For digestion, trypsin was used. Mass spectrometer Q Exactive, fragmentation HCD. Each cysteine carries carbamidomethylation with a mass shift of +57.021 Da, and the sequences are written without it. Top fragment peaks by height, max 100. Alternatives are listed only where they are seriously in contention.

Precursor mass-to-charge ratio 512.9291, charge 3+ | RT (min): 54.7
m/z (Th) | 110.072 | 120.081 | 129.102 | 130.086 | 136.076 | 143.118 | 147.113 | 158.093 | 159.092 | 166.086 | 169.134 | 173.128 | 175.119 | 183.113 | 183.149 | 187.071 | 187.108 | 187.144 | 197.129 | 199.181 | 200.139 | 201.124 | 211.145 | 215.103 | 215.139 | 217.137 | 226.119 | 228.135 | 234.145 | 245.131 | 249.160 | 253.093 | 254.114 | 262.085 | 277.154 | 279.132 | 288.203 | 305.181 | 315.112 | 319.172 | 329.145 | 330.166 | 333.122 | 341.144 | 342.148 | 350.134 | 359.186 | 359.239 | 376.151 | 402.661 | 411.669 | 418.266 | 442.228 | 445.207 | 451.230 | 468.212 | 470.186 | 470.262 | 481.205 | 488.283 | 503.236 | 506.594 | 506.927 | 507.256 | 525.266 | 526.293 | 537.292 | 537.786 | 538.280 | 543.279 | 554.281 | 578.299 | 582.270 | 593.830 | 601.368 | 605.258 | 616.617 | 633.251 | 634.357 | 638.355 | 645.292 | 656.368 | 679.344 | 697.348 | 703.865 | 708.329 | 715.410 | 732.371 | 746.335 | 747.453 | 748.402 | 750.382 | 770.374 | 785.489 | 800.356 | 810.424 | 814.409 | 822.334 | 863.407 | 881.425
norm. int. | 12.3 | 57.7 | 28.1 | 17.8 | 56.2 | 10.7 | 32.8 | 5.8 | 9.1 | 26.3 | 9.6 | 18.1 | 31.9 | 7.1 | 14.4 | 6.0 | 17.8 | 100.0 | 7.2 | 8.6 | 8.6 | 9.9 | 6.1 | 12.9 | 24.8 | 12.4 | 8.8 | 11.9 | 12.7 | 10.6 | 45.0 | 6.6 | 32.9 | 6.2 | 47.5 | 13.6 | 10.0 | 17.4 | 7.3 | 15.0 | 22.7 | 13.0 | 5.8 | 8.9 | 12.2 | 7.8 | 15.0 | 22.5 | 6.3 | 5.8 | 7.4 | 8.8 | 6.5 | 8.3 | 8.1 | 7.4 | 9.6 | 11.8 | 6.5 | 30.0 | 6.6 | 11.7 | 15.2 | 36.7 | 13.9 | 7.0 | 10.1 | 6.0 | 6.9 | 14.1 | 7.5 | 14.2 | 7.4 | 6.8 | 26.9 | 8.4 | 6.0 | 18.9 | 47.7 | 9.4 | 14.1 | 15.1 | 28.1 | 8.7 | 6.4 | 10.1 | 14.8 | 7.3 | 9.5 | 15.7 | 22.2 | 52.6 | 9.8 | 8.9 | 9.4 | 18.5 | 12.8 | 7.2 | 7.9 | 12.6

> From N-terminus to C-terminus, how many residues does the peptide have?
It contains 14 residues.

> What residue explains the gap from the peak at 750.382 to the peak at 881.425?
It works out to 131.043, which fits methionine (M) (residue mass 131.040).

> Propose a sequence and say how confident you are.
1. TIDVNLMATCIASK [99%]

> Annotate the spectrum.
y1-H2O 129.102 | y1-NH3 130.086 | y1 147.113 | a2 187.144 | b2-H2O 197.129 | y4-NH3 2+ 201.124 | b2 215.139 | y2 234.145 | y3 305.181 | int. ATC-H2O 315.112 | int. DVN 329.145 | b3 330.166 | int. ATC 333.122 | y4 418.266 | int. IDVN 442.228 | p-H2O 3+ 506.927 | p-NH3 3+ 507.256 | b5-H2O 525.266 | b5 543.279 | y5 578.299 | b6-H2O 638.355 | b6 656.368 | y6 679.344 | y7-H2O 732.371 | y7 750.382 | b7-NH3 770.374 | y8-H2O 863.407 | y8 881.425